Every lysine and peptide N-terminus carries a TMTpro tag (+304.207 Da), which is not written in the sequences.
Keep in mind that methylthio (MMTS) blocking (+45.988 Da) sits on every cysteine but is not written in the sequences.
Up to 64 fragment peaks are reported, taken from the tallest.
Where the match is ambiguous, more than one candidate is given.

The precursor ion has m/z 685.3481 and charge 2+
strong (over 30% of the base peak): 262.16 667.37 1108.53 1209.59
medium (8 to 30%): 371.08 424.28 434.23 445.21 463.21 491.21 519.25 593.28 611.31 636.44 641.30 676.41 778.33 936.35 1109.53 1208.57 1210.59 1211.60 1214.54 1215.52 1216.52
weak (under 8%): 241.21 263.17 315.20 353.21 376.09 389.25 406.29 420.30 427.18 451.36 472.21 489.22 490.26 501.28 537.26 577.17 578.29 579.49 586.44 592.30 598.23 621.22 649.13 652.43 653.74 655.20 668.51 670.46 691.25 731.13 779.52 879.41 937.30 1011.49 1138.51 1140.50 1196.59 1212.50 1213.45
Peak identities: 262.16 [y2 +SR], 592.30 [y5 +SQD], 879.41 [y8 +SLS], 936.35 [y9 +G], 434.23 [b1 +E], 491.21 [b2 +G], 578.29 [b3 +S], 691.25 [b4 +L], 778.33 [b5 +S], 1108.53 [b8 +SQD], 406.29 [a1], 463.21 [a2], 676.41 [precursor-H2O++], 779.52 [b5 iso1], 937.30 [y9 iso1], 1109.53 [b8 iso1]
Putative peptide: EGSLSSQDSR
Posterior probability: 99%
Formula: C48[13C]7H93N15[15N]2O23; Theoretical neutral mass: 1368.6806 Da; Mass error: +0.8 ppm; Cleavages seen: 6 of 9; Precursor neutral mass: 1368.682 Da; Residues the ladder does not order: S6-D8, S9-R10

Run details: The sample material stems from Homo sapiens. The study used BioID proximity labelling to identify proteins near the receptor tyrosine kinase ALK in neuroblastoma cells. Cells expressing inducible ALK-BirA* fusions were stimulated with ALKAL ligands with or without the ALK inhibitor lorlatinib. Biotinylated proteins were pulled down and quantified by TMT multiplexing. Experimental condition: strain: neuroblastoma cell line expressing inducible ALK-BirA*; material: cells; extract: streptavidin pull-down of biotinylated proteins. Proteolysis was carried out with trypsin. Tandem mass spectra were obtained on Orbitrap Fusion Lumos by means of CID fragmentation. MS2 resolution: low (0.5 m/z tolerance).